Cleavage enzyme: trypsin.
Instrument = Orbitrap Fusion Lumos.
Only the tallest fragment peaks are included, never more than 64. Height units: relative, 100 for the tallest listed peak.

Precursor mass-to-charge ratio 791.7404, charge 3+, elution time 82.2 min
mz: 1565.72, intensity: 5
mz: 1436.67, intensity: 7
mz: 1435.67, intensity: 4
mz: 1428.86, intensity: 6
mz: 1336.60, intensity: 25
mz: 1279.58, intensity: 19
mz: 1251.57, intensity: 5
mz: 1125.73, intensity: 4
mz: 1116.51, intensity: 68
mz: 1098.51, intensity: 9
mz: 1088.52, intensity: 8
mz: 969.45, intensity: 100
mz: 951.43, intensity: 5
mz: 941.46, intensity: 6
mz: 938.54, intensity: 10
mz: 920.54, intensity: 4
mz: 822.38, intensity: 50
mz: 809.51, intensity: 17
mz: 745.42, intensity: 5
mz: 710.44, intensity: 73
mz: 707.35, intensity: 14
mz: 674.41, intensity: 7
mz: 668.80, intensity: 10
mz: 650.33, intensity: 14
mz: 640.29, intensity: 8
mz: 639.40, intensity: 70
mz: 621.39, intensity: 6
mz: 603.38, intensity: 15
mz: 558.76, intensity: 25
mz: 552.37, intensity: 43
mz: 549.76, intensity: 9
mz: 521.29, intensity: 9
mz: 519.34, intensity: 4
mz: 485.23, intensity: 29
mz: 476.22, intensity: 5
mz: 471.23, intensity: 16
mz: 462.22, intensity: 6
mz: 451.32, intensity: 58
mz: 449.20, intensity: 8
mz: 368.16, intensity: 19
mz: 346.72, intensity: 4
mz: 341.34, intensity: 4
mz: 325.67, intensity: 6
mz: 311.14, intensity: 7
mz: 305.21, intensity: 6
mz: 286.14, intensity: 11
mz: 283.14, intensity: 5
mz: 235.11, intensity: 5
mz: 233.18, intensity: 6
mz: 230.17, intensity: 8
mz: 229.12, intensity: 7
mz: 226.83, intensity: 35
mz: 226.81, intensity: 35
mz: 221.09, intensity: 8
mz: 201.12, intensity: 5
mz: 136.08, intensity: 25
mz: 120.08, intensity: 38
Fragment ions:
* 120.08 = immonium F
* 136.08 = immonium Y
* 201.12 = internal VE-CO
* 221.09 = internal YG
* 229.12 = internal VE
* 283.14 = internal FY-CO
* 286.14 = internal GVE
* 305.21 = intact tag
* 311.14 = internal FY
* 346.72 = y4-H2O++
* 368.16 = internal FYG
* 449.20 = internal YGVE
* 451.32 = y1
* 521.29 = b2
* 552.37 = y2
* 621.39 = y3-H2O
* 639.40 = y3
* 650.33 = b3
* 707.35 = b4
* 710.44 = y4
* 809.51 = y5
* 822.38 = b5
* 920.54 = y6-H2O
* 938.54 = y6
* 941.46 = a6
* 951.43 = b6-H2O
* 969.45 = b6
* 1088.52 = a7
* 1098.51 = b7-H2O
* 1116.51 = b7
* 1279.58 = b8
* 1336.60 = b9
* 1435.67 = b10
* 1436.67 = b10 M+1
Proposed sequence: [TMTpro]-SEEGN[Deamidated]FFYGVEVASTK[TMTpro]
How sure: 0.99
Molecular formula: C95[13C]14H163N19[15N]4O35 | Calculated monoisotopic mass: 2372.2033 Da | Precursor mass error: -1.7 ppm | Matched intensity: 75% | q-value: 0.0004 | Taxon: Bdellovibrio bacteriovorus | Observed mass: 2372.199 Da | Order taken from the database: S1-E2